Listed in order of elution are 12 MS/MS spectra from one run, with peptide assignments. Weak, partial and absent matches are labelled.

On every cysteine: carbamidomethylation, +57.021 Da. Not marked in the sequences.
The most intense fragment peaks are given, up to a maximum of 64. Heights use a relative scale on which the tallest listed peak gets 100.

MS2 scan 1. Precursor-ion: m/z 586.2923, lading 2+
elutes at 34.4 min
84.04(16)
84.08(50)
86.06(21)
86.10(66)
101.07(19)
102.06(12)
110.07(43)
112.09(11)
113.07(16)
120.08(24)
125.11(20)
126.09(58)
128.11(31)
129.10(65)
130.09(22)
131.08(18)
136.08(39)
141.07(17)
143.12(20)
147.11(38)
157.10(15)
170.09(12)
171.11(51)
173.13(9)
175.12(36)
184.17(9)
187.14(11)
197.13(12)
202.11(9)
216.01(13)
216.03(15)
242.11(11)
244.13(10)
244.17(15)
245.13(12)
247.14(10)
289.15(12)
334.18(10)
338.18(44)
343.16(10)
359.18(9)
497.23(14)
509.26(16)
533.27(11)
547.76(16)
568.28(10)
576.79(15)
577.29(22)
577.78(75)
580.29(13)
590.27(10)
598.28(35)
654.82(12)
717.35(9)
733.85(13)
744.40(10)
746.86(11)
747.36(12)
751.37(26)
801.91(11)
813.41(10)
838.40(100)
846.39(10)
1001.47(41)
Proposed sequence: (ac)-KYSGGVAEYR
Certainty: good
PTMs: acetylation on the N-terminus | Neutral mass: 1170.570 Da
What each peak is: immonium E-H2O at 84.04, immonium K-NH3 at 84.08, immonium E at 102.06, immonium R-NH3 at 112.09, immonium Y at 136.08, a1 at 143.12, b1 at 171.11, y1 at 175.12, b2 at 334.18, y2 at 338.18, prec-H2O++ at 577.29, prec-NH3++ at 577.78, y7 at 751.37, y8 at 838.40, y9 at 1001.47

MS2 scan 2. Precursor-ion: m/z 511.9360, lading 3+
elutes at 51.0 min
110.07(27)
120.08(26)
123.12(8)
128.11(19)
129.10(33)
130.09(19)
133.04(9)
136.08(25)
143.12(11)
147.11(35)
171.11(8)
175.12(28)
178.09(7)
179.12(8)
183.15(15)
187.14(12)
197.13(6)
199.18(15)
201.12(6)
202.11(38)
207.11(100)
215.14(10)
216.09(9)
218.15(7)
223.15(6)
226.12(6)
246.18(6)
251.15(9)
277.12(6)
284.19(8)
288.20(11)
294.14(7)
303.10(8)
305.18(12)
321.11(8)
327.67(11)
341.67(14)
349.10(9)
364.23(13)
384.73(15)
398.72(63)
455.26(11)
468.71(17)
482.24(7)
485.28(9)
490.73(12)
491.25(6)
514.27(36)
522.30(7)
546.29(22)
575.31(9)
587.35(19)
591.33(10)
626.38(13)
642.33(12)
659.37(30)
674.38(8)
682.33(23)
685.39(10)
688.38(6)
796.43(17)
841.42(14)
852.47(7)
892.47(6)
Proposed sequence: unidentified
Neutral mass: 1532.786 Da

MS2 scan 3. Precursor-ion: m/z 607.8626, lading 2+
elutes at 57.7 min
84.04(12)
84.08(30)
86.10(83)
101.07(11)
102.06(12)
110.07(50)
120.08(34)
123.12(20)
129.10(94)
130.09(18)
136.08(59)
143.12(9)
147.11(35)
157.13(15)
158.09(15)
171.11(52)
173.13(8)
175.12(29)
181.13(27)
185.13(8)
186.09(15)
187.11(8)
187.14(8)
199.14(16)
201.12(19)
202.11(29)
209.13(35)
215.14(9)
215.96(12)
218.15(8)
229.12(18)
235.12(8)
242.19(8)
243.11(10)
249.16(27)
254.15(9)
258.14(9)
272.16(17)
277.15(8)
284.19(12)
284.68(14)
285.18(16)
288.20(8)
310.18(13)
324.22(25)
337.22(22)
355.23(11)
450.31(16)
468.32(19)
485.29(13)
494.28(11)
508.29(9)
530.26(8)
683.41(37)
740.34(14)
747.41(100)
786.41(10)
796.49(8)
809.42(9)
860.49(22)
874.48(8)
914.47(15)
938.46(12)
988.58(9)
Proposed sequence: (ac)-ALKIPAM(ox)TIAK
Certainty: good
PTMs: acetylation on the N-terminus and oxidation on M7 | Neutral mass: 1213.711 Da
What each peak is: immonium K-NH3 at 84.08, immonium L/I at 86.10, y1-H2O at 129.10, y1-NH3 at 130.09, y1 at 147.11, a2 at 199.14, y2-NH3 at 201.12, b2-H2O at 209.13, y2 at 218.15, b3-H2O at 337.22, b3 at 355.23, b4-H2O at 450.31, b4 at 468.32, y7-CH4SO at 683.41, y7 at 747.41, y8-CH4SO at 796.49, y8 at 860.49, y9 at 988.58

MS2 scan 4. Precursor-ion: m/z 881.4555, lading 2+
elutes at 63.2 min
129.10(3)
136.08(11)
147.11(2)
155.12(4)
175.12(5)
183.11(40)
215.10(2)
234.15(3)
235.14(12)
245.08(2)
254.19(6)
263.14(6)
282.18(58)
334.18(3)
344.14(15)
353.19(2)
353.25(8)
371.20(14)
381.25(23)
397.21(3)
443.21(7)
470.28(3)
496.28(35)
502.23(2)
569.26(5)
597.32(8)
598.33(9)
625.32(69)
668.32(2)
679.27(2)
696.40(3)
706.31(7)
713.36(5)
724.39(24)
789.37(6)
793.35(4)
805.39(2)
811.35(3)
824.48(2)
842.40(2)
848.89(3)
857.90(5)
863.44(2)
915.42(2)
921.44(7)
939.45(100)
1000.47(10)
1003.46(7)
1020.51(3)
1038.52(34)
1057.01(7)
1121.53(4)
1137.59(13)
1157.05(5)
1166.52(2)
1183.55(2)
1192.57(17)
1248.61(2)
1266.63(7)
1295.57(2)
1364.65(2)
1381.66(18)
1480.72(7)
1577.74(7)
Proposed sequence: (+26)-VGVVDEVVPEDQVHSK
Certainty: good
PTMs: an acetaldehyde adduct on the N-terminus | Neutral mass: 1760.896 Da
What each peak is: y1-H2O at 129.10, y1 at 147.11, a2 at 155.12, b2 at 183.11, int(VD) at 215.10, y2 at 234.15, int(DE) at 245.08, a3 at 254.19, b3 at 282.18, int(VDE) at 344.14, y3-H2O at 353.19, a4 at 353.25, y3 at 371.20, b4 at 381.25, int(VVDE) at 443.21, b5 at 496.28, int(PEDQV) at 569.26, a6 at 597.32, y5 at 598.33, b6 at 625.32, y6 at 713.36, b7 at 724.39, y7 at 842.40, y8-H2O at 921.44, y8 at 939.45, y9-H2O at 1020.51, y9 at 1038.52, y10 at 1137.59, y11 at 1266.63, y12 at 1381.66, y13 at 1480.72

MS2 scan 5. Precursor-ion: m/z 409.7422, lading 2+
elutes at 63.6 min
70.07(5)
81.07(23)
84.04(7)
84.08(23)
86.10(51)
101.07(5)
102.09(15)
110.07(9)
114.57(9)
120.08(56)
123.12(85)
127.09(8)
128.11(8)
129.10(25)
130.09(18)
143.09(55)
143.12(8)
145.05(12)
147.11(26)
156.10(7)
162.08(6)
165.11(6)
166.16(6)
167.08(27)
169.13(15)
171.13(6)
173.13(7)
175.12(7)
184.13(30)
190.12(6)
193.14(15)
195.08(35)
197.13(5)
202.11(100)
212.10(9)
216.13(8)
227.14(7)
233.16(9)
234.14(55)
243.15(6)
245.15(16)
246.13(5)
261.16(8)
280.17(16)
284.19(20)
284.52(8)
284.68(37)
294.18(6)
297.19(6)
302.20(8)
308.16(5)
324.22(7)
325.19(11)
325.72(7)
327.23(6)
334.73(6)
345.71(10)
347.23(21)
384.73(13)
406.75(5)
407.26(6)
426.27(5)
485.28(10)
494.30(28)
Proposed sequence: (+26)-QGLFLSK
Certainty: fair
Neutral mass: 817.470 Da
What each peak is: immonium Q-NH3 at 84.04, immonium K-NH3 at 84.08, immonium L/I at 86.10, immonium Q at 101.07, immonium F at 120.08, a1 at 127.09, y1-H2O at 129.10, y1-NH3 at 130.09, y1 at 147.11, b2-NH3 at 195.08, b2 at 212.10, y2-H2O at 216.13, y2 at 234.14, a3 at 297.19, b3-NH3 at 308.16, b3 at 325.19, y3 at 347.23, y4 at 494.30

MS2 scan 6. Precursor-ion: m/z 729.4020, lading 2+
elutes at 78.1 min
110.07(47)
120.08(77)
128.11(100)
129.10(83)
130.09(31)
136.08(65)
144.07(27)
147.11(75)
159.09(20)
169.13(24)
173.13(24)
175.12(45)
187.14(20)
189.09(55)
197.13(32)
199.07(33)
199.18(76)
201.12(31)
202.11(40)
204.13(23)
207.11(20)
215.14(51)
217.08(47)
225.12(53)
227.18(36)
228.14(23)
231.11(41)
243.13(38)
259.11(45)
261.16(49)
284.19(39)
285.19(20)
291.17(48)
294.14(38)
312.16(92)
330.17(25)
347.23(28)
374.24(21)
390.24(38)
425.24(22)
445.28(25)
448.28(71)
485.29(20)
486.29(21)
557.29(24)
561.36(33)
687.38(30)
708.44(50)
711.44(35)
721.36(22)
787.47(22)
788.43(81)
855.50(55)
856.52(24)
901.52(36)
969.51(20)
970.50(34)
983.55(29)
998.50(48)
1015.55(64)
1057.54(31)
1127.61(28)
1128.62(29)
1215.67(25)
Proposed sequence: (ac)-LSSLNLTNQALNK
Certainty: good
PTMs: acetylation on the N-terminus | Neutral mass: 1456.789 Da
What each peak is: a1 at 128.11, y1-H2O at 129.10, y1-NH3 at 130.09, y1 at 147.11, a2 at 215.14, b2-H2O at 225.12, b2 at 243.13, y2 at 261.16, b3-H2O at 312.16, b3 at 330.17, y3 at 374.24, b4-H2O at 425.24, y4 at 445.28, b5 at 557.29, y6 at 687.38, y7 at 788.43, y8 at 901.52, y9 at 1015.55, y11 at 1215.67

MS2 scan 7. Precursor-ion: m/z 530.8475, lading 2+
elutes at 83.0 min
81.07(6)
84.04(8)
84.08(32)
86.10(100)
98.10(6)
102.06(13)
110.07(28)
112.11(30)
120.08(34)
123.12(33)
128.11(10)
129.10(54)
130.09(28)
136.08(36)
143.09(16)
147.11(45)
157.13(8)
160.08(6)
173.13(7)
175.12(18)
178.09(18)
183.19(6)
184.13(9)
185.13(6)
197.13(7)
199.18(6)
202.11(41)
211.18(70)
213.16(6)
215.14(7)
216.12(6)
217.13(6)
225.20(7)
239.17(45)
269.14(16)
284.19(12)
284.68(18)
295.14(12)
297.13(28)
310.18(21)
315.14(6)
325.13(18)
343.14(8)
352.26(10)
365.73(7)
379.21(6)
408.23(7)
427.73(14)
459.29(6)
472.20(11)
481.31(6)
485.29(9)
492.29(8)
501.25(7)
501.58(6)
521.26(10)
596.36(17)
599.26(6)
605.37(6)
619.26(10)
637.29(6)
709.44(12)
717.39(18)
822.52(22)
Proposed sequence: (+26)-VLLLHQLAK
Certainty: tentative
Neutral mass: 1059.680 Da
What each peak is: immonium Q-NH3 at 84.04, immonium K-NH3 at 84.08, immonium L/I at 86.10, a1 at 98.10, immonium H at 110.07, y1-H2O at 129.10, y1-NH3 at 130.09, y1 at 147.11, a2 at 211.18, b2 at 239.17, b3 at 352.26, b6++ at 365.73, int(LHQ) at 379.21, y4 at 459.29, int(LLHQ) at 492.29, y5 at 596.36, y6 at 709.44, y7 at 822.52

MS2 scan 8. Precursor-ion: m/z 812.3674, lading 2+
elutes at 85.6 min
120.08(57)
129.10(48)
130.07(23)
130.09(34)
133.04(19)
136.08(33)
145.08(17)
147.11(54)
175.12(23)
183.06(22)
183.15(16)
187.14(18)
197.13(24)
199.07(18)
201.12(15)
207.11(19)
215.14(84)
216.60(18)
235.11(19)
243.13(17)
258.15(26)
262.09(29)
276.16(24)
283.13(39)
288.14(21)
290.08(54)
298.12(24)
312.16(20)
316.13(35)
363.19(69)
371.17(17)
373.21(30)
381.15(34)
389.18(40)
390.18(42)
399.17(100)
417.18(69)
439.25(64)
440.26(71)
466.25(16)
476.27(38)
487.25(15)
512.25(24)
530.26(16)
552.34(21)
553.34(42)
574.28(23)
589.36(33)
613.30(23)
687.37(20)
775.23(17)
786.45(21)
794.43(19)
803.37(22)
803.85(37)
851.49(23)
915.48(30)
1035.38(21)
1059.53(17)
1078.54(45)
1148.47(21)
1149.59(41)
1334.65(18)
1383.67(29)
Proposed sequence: CEFQDAYVLLSEK plus a sodium ion in place of a proton (+21.982 Da), site not determined
Certainty: good
Neutral mass: 1622.720 Da
What each peak is: immonium F at 120.08, y1-H2O at 129.10, y1-NH3 at 130.09, a1 at 133.04, immonium Y at 136.08, y1 at 147.11, y2-H2O at 258.15, a2 at 262.09, y2 at 276.16, b2 at 290.08, y3 at 363.19, y4 at 476.27, y9++ at 530.26, y5 at 589.36, prec-H2O++ at 803.37, prec-NH3++ at 803.85, y7 at 851.49, b8 at 1035.38, y9 at 1059.53, b9 at 1148.47, y11 at 1334.65

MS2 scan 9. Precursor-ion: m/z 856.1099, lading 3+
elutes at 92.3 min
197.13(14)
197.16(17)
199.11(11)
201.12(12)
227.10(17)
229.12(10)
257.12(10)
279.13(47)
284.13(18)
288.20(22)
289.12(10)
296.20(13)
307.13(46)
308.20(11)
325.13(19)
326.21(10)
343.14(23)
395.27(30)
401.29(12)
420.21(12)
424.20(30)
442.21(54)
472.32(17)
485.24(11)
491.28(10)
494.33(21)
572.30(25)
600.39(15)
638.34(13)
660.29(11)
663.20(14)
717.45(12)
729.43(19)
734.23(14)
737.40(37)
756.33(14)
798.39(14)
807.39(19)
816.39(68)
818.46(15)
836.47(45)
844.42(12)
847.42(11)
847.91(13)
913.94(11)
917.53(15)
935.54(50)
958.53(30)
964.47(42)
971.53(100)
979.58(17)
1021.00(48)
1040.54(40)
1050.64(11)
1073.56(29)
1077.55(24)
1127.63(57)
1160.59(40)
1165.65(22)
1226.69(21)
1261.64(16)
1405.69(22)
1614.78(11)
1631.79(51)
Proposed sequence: (ac)-YHVPVVVVPEGSTSDTQEQAILR
Certainty: good
PTMs: acetylation on the N-terminus | Neutral mass: 2565.308 Da
What each peak is: int(VP) at 197.13, int(PE-CO) at 199.11, int(PE) at 227.10, int(PEG) at 284.13, y2 at 288.20, int(VPV) at 296.20, b2-H2O at 325.13, b2 at 343.14, int(VPVV) at 395.27, y3 at 401.29, b3-H2O at 424.20, b3 at 442.21, y4 at 472.32, int(PVVVV) at 494.33, y5 at 600.39, b5 at 638.34, y6 at 729.43, b6 at 737.40, y15-H2O++ at 807.39, y15++ at 816.39, b7-H2O at 818.46, b7 at 836.47, b8-H2O at 917.53, b8 at 935.54, y8 at 958.53, y9 at 1073.56, y10 at 1160.59, y11 at 1261.64, y13 at 1405.69, y15-NH3 at 1614.78, y15 at 1631.79

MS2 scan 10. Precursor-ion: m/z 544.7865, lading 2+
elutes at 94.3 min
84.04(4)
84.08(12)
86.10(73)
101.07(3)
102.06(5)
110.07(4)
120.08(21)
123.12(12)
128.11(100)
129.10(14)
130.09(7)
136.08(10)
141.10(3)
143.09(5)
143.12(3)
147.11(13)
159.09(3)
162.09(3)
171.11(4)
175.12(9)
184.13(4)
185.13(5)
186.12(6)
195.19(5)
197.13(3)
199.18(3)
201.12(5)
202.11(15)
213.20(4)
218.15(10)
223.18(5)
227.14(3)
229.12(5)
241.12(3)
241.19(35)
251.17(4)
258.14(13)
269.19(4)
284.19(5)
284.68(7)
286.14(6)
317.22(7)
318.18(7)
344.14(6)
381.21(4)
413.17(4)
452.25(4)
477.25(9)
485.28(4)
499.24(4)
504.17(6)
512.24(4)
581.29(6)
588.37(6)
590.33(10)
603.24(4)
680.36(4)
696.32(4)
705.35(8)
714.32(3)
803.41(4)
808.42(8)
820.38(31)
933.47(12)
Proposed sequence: (ac)-ILDDICVAK
Certainty: good
PTMs: acetylation on the N-terminus | Neutral mass: 1087.558 Da
What each peak is: immonium K-NH3 at 84.08, immonium L/I at 86.10, a1 at 128.11, y1-H2O at 129.10, y1-NH3 at 130.09, int(VA-CO) at 143.12, y1 at 147.11, int(VA) at 171.11, y2-NH3 at 201.12, y2 at 218.15, int(LD) at 229.12, a2 at 241.19, b2-H2O at 251.17, b2 at 269.19, y3 at 317.22, int(LDD) at 344.14, y4 at 477.25, b4 at 499.24, int(DDIC) at 504.17, y5 at 590.33, y6 at 705.35, y7 at 820.38, y8 at 933.47

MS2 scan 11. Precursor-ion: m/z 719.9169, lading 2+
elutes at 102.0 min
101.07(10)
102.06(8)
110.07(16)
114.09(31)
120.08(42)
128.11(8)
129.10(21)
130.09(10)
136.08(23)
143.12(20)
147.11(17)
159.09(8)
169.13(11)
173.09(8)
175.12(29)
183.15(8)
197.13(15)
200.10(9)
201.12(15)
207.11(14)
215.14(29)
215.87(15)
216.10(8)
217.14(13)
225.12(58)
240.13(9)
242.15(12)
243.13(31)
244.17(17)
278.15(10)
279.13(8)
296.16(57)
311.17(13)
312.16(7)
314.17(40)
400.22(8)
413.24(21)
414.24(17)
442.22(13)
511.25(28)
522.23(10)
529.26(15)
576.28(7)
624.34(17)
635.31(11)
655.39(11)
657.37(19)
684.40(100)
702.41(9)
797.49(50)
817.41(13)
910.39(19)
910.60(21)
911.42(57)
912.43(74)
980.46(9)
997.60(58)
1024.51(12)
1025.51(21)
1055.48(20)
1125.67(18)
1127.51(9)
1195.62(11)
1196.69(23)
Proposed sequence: (ac)-VTAQSIIPGILER
Certainty: good
PTMs: acetylation on the N-terminus | Neutral mass: 1437.819 Da
What each peak is: immonium Q at 101.07, immonium E at 102.06, a1 at 114.09, int(TA) at 173.09, y1 at 175.12, int(AQ) at 200.10, int(SI) at 201.12, a2 at 215.14, int(QS) at 216.10, b2-H2O at 225.12, b2 at 243.13, b3-H2O at 296.16, b3 at 314.17, y3-NH3 at 400.22, b4 at 442.22, b5-H2O at 511.25, b5 at 529.26, b6-H2O at 624.34, y6 at 684.40, y7 at 797.49, y9 at 997.60, y10 at 1125.67, y11 at 1196.69

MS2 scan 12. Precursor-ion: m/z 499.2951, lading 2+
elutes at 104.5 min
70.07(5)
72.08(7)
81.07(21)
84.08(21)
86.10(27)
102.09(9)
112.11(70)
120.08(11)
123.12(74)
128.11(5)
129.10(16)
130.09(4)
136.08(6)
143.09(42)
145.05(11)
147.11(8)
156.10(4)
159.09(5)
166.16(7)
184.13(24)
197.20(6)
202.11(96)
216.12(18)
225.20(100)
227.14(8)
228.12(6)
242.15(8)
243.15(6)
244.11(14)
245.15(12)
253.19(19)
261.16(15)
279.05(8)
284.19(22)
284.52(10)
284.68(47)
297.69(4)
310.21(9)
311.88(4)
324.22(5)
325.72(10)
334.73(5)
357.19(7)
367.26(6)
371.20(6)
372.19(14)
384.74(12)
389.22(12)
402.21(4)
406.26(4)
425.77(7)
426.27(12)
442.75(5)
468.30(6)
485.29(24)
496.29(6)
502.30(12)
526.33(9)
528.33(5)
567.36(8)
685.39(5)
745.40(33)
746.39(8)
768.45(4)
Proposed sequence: (+26)-LLGWIQNK
Certainty: good
PTMs: an acetaldehyde adduct on the N-terminus | Neutral mass: 996.576 Da
What each peak is: immonium K-NH3 at 84.08, immonium L/I at 86.10, a1 at 112.11, y1-H2O at 129.10, y1-NH3 at 130.09, y1 at 147.11, immonium W at 159.09, a2 at 225.20, y2-H2O at 243.15, b2 at 253.19, y2 at 261.16, b3 at 310.21, int(LGW) at 357.19, y3-H2O at 371.20, y3-NH3 at 372.19, y3 at 389.22, a4 at 468.30, b4 at 496.29, y4 at 502.30, y6 at 745.40

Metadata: This sample is of Mus musculus origin. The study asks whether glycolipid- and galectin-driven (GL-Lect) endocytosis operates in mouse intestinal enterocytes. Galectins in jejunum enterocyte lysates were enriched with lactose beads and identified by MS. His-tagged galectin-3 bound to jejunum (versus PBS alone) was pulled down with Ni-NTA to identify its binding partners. Recorded for this sample: strain: C57BL/6; material: jejunum enterocytes. Protein cleavage by trypsin. Peptides were fragmented with HCD.